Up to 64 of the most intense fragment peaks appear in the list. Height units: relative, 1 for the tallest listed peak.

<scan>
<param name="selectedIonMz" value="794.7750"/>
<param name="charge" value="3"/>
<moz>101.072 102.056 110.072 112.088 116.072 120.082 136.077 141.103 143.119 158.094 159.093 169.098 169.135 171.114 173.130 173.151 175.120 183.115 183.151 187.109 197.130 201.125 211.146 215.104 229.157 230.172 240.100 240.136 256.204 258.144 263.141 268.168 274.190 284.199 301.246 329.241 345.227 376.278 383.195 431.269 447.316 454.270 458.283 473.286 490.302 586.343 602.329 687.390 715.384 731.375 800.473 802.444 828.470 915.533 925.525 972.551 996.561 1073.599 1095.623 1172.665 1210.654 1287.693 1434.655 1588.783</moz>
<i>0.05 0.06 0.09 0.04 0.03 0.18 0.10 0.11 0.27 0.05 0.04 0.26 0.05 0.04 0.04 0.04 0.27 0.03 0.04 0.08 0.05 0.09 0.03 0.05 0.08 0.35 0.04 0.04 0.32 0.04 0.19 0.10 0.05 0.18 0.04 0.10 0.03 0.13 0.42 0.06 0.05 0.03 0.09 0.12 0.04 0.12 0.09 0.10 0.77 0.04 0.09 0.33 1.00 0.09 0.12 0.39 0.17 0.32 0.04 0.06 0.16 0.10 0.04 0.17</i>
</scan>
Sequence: (+229.16)-VEQELPAVDVTGISLEQAVR
Assignment confidence: 99%
Modifications: a TMT 6/10/11-plex tag on the N-terminus
Elemental formula: C101[13C]4H177N26[15N]O35
Cleavages seen: 18 of 19
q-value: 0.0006
Protein: Phosphoribosylformylglycinamidine synthase (purL, Q0KBH8)
Residues: 646-665
Protein's organism: Cupriavidus necator
Precursor neutral mass: 2381.303 Da
Order not fixed by the main ion series: S14-L15
Ion assignments: 101.072 -> imm(Q), 102.056 -> imm(E), 112.088 -> imm(R-NH3), 141.103 -> int(PA-CO), 143.119 -> int(AV-CO), 158.094 -> y1-NH3, 169.098 -> int(PA), 171.114 -> int(AV), 173.130 -> int(VT-CO), 175.120 -> y1, 183.115 -> int(VT-H2O), 183.151 -> int(LP-CO), 187.109 -> int(VD-CO), 201.125 -> int(VT), 211.146 -> int(LP), 215.104 -> int(VD), 230.172 -> intact tag, 240.136 -> int(VTG-H2O), 258.144 -> int(VTG), 268.168 -> int(PAV), 274.190 -> y2, 301.246 -> a1, 329.241 -> b1, 345.227 -> y3, 383.195 -> int(PAVD), 458.283 -> b2, 473.286 -> y4, 586.343 -> b3, 602.329 -> y5, 687.390 -> a4, 715.384 -> b4, 800.473 -> a5, 802.444 -> y7, 828.470 -> b5, 915.533 -> y8, 925.525 -> b6, 972.551 -> y9, 996.561 -> b7, 1073.599 -> y10, 1095.623 -> b8, 1172.665 -> y11, 1210.654 -> b9, 1287.693 -> y12

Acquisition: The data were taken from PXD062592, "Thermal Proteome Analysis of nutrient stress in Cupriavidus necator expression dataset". Sample: Cupriavidus necator H16. Recorded for this sample: strain: H16; material: cells. Proteolysis was carried out with trypsin. The spectra were recorded on Q Exactive. These are deconvoluted peaks, so an ion of higher charge, the precursor included, can appear at its 1+ m/z.